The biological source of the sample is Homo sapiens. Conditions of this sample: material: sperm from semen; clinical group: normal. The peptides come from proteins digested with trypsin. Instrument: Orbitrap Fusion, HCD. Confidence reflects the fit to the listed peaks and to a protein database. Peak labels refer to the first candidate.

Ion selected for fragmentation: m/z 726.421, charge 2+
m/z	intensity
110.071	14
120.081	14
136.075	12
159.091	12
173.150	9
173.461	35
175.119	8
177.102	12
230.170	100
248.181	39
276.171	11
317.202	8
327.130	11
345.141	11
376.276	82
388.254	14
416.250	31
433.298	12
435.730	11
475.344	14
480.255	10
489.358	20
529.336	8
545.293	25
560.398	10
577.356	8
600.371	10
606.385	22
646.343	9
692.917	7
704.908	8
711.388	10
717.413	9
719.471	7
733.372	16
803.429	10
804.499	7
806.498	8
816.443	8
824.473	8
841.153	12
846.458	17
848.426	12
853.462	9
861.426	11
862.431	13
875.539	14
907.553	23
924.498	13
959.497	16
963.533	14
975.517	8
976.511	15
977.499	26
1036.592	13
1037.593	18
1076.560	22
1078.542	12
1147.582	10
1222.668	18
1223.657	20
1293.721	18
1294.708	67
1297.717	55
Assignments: 376.276 [y1] | 475.344 [y2] | 606.385 [y3] | 719.471 [y4] | 806.498 [y5] | 907.553 [y6] | 1036.592 [y7] | 416.250 [b1] | 545.293 [b2] | 646.343 [b3] | 733.372 [b4] | 846.458 [b5] | 977.499 [b6] | 1076.560 [b7] | 388.254 [a1] | 717.413 [p-H2O²⁺] | 159.091 [imm. W] | 230.170 [intact tag]
Matches:
  [TMT6plex]-WETSIMVK[TMT6plex] (99%)
PTMs: a TMT 6/10/11-plex tag on the N-terminus and a TMT 6/10/11-plex tag on K8 | Chemical formula: C61[13C]8H112N12[15N]2O17S | Theoretical neutral mass: 1450.8260 Da | Share of listed intensity explained: 40% | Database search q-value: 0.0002 | Source protein: Cilia- and flagella-associated protein 57 (CFAP57, Q96MR6) | Position in protein: 230-237 | Precursor neutral mass: 1450.827 Da | Residues whose order the peaks leave open: none